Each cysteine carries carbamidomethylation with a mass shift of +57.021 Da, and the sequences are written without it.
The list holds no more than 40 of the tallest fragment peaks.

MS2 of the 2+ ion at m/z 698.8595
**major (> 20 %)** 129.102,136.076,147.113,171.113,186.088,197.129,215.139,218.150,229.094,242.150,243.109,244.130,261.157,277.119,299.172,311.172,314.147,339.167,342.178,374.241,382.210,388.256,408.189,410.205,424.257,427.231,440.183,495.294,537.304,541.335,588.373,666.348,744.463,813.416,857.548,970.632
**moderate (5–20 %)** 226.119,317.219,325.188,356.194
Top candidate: EINNLFEYLNK
Conf.: 99%
Also possible: none
Mods: none
Chemical formula: C64H97N15O20
Calculated monoisotopic mass: 1395.7034 Da
Explained intensity: 35%
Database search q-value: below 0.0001
Protein: Phospholipase, patatin family (HMPREF0397_1541, D5REA6)
Protein's organism: Fusobacterium nucleatum
Stretches of unproven order: E1-L5
Assigned peaks: {"y1-18": 129.102, "Imm-Y": 136.076, "y1": 147.113, "a2": 215.139, "y2-17": 244.130, "y2": 261.157, "b3-18": 339.167, "internal INN": 342.178, "y3": 374.241, "internal FEY": 440.183, "y4": 537.304, "y5": 666.348, "y6": 813.416}
Further peaks fit a co-eluting peptide: LGANAILGVSLAVAK [z=2] - b2 171.113, y2 218.150, b3 242.150, y3 317.219, b4 356.194, y4 388.256, b5 427.231, y6 588.373, y8 744.463, y9 857.548, y10 970.632

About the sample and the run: Taxon: Fusobacterium nucleatum subsp. nucleatum ATCC 23726. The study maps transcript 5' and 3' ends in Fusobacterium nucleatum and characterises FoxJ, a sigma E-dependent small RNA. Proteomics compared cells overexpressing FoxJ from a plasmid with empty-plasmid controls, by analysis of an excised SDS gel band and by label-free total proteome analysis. The enzyme used for digestion was trypsin. Fragmentation: HCD; instrument: Orbitrap Fusion.